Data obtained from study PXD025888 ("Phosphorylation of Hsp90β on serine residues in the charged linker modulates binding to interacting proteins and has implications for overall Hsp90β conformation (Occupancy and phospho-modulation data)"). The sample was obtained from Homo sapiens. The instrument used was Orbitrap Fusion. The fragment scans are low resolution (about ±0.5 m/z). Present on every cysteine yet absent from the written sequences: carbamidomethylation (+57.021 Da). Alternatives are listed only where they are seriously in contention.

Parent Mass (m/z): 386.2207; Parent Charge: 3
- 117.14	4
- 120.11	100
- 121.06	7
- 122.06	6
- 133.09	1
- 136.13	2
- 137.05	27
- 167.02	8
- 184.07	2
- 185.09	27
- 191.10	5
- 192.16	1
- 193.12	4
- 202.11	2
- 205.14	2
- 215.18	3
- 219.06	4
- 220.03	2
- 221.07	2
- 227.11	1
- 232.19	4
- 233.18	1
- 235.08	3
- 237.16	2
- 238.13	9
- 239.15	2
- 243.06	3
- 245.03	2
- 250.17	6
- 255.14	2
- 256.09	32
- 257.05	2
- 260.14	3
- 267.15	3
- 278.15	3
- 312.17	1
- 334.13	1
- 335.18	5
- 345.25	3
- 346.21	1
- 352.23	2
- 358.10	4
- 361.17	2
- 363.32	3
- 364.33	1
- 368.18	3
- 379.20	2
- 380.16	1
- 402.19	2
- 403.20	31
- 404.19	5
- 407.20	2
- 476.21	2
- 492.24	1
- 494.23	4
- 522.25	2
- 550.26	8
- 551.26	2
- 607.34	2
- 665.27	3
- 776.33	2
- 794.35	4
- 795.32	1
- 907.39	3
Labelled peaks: 185.09 (y1 +R(+10)); 256.09 (y2 +A); 403.20 (y3 +F); 550.26 (y4 +F); 665.27 (y5 +D); 794.35 (y6 +E); 907.39 (y7 +L); 522.25 (y8++ +K(+8)); 250.17 (b2 +LK(+8)); 363.32 (b3 +L); 607.34 (b5 +ED); 232.19 (b2-H2O); 345.25 (b3-H2O); 335.18 (a3); 120.11 (imm F); 404.19 (y3 M+1); 551.26 (y4 M+1); 795.32 (y6 M+1)
Sequence: LK(+8)LEDFFAR(+10), 99%
Theoretical neutral mass: 1155.6407 Da
Bond coverage: 8 of 8
Organism: Homo sapiens
Neutral mass: 1155.640 Da